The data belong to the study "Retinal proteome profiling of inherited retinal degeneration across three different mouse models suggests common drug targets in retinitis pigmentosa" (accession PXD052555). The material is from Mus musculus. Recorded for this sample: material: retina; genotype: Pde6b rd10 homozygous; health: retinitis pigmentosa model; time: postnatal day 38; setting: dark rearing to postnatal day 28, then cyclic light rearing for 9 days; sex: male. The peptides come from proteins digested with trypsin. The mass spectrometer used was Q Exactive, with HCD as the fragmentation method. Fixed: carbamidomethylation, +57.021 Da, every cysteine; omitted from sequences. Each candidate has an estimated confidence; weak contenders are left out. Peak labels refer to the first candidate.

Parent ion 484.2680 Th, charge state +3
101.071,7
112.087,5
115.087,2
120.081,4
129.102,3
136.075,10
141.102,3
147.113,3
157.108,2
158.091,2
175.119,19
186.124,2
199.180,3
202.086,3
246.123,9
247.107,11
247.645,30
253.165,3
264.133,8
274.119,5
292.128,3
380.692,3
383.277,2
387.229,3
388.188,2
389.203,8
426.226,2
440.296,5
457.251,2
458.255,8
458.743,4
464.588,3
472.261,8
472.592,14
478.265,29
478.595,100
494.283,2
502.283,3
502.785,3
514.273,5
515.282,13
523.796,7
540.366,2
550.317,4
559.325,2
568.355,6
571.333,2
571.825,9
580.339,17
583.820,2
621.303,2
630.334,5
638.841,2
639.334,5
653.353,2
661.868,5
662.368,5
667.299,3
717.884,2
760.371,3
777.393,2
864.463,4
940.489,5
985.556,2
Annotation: [(175.119, "y1 +R"), (494.283, "y3 +YR"), (247.645, "y3(2+)"), (777.393, "y6 +PGE"), (389.203, "y6(2+)"), (523.796, "y8(2+) +LR"), (580.339, "y9(2+) +L"), (387.229, "y9(3+)"), (661.868, "y10(2+) +Y"), (292.128, "b2 +QY"), (638.841, "b10(2+)"), (157.108, "y1-H2O"), (158.091, "y1-NH3"), (760.371, "y6-NH3"), (380.692, "y6-NH3(2+)"), (458.743, "y7-NH3(2+)"), (515.282, "y8-NH3(2+)"), (571.333, "y9-H2O(2+)"), (571.825, "y9-NH3(2+)"), (653.353, "y10-NH3(2+)"), (274.119, "b2-H2O"), (388.188, "b3-NH3"), (940.489, "b8-NH3"), (630.334, "b10-NH3(2+)"), (101.071, "a1"), (264.133, "a2"), (478.265, "precursor-H2O(3+)"), (478.595, "precursor-NH3(3+)"), (383.277, "int LLR"), (112.087, "imm. R-NH3"), (136.075, "imm. Y"), (662.368, "y10(2+)+i")]
ID: QYLLRPGEYRR (0.99)
Theoretical neutral mass: 1449.7841 Da; Intensity explained: 71%; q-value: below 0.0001; Precursor neutral mass: 1449.782 Da; Order not fixed by the main ion series: L4-R5, P6-E8, Y9-R10